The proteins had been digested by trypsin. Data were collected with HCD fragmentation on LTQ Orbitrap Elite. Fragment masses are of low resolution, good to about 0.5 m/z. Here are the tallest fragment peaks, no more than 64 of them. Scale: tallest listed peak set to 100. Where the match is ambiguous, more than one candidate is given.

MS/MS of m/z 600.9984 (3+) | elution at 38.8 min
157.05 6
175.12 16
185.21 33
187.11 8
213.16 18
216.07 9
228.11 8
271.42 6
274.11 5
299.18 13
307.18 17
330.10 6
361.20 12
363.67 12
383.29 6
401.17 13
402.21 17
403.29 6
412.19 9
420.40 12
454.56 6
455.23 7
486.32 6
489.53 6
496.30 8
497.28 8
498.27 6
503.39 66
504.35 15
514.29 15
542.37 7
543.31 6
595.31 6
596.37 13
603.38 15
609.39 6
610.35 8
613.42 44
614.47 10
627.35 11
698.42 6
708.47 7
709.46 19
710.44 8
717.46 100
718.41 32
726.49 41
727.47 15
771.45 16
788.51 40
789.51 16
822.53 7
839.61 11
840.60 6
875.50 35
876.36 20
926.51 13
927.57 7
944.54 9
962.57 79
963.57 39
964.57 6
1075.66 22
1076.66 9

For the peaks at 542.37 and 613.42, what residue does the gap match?
Here the gap is 71.05, a match for alanine (A) with its residue mass of 71.04.

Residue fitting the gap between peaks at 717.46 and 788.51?
The gap comes to 71.05. The residue that fits is alanine (A), residue mass 71.04.

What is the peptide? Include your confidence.
IVSQNALISSADVTNIR
Est. probability: 99%

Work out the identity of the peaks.
y(1) at 175.12, a(2) at 185.21, b(2) at 213.16, y(3) at 402.21, y(3) M+1 at 403.29, b(8)++ at 420.40, y(4)-NH3 at 486.32, y(4) at 503.39, y(4) M+1 at 504.35, b(5) at 542.37, b(6)-NH3 at 596.37, b(6) at 613.42, b(6) M+1 at 614.47, b(7)-H2O at 708.47, b(7)-NH3 at 709.46, b(7)-NH3 M+1 at 710.44, y(6) at 717.46, y(6) M+1 at 718.41, b(7) at 726.49, b(7) M+1 at 727.47, y(7)-NH3 at 771.45, y(7) at 788.51, y(7) M+1 at 789.51, b(8)-NH3 at 822.53, b(8) at 839.61, b(8) M+1 at 840.60, y(8) at 875.50, y(8) M+1 at 876.36, b(9) at 926.51, b(9) M+1 at 927.57, y(9)-H2O at 944.54, y(9) at 962.57, y(9) M+1 at 963.57, y(10) at 1075.66, y(10) M+1 at 1076.66

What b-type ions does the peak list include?
b2, b5, b6, b7, b8 and b9.

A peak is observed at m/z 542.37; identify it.
m/z 542.37 is assigned as b(5), that is, the first 5 residues (IVSQN), charge 1+.

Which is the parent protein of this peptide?
cellulase (Ccel_2442, B8I606, Ruminiclostridium cellulolyticum), residues 309 to 325.

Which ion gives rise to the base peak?
Ion y(6) is the peak at m/z 717.46: the last 6 residues (DVTNIR), charge 1+.